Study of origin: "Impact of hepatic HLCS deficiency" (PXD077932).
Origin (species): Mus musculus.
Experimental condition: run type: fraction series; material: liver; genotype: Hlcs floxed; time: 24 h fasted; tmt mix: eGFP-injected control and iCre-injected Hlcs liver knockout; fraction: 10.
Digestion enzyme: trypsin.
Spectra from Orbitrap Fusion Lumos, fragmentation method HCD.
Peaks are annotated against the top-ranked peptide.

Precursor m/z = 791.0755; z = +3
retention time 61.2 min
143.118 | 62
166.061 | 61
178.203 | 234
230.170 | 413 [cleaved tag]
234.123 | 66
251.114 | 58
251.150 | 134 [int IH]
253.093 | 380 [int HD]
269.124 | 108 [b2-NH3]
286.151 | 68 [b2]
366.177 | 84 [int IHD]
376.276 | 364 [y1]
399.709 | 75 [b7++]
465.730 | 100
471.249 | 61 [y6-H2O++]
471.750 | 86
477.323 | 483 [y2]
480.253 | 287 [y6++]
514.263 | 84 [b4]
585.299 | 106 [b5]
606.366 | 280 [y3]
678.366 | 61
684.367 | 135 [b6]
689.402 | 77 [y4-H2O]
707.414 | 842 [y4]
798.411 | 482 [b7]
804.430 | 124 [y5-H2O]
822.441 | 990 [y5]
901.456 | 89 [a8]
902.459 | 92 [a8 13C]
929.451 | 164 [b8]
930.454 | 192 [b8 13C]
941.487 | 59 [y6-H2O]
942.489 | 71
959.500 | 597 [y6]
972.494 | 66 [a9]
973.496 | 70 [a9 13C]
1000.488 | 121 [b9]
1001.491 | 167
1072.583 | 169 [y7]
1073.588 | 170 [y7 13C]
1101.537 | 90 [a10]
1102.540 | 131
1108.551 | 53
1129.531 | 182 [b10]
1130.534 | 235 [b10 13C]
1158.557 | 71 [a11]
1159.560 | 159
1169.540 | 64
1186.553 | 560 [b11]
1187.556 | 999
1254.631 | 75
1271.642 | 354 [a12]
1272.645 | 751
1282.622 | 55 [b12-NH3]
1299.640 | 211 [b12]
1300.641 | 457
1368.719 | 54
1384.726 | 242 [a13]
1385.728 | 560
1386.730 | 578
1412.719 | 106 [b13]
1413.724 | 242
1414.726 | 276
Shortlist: {"ERVEAVNMAEGIIHDTETK[+229.1629]": "99%"}
Modified residues: a TMT 6/10/11-plex tag on K19; Molecular formula: C97[13C]4H168N27[15N]O35S; Monoisotopic mass: 2370.2052 Da; Mass error: -0.2 ppm; Bond coverage: 16 of 18; Protein: Stress-70 protein, mitochondrial (Hspa9, P38647); Protein positions: 577-595; Protein's organism: Mus musculus; Precursor neutral mass: 2370.205 Da